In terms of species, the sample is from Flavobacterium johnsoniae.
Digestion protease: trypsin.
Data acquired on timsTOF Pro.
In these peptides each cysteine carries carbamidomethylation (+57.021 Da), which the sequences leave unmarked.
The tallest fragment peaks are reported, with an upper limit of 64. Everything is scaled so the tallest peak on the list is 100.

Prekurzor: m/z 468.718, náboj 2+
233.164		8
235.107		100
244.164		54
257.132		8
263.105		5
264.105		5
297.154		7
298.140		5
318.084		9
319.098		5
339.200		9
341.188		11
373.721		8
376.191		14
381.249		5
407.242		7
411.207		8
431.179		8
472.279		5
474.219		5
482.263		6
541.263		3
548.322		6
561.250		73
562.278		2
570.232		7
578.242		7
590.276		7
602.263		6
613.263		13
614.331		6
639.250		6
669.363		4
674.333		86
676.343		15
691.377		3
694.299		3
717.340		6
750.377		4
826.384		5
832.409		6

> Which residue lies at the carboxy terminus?
Lysine [K].

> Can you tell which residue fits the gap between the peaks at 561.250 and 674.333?
Subtraction gives 113.083, which matches the residue mass of leucine or isoleucine (L/I) (113.084).

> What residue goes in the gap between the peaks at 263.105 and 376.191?
The gap amounts to 113.086; the matching residue is leucine or isoleucine (L/I) at residue mass 113.084.

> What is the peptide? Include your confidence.
1. DFLSDDPK | 99%

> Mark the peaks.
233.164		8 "none"
235.107		100 "a2"
244.164		54 "y2"
257.132		8 "none"
263.105		5 "b2"
264.105		5 "none"
297.154		7 "none"
298.140		5 "none"
318.084		9 "none"
319.098		5 "none"
339.200		9 "none"
341.188		11 "y3-H2O"
373.721		8 "none"
376.191		14 "b3"
381.249		5 "none"
407.242		7 "none"
411.207		8 "y7^2+"
431.179		8 "LSDD internal"
472.279		5 "none"
474.219		5 "y4"
482.263		6 "none"
541.263		3 "none"
548.322		6 "none"
561.250		73 "y5"
562.278		2 "none"
570.232		7 "none"
578.242		7 "b5"
590.276		7 "none"
602.263		6 "none"
613.263		13 "none"
614.331		6 "none"
639.250		6 "none"
669.363		4 "none"
674.333		86 "y6"
676.343		15 "none"
691.377		3 "none"
694.299		3 "none"
717.340		6 "none"
750.377		4 "none"
826.384		5 "none"
832.409		6 "none"

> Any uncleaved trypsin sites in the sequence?
No missed sites.

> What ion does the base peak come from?
The annotation at m/z 235.107 is a2, which stands for the first 2 residues (DF), charge 1+, minus CO.

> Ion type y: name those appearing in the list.
y2, y4, y5, y6 and y7.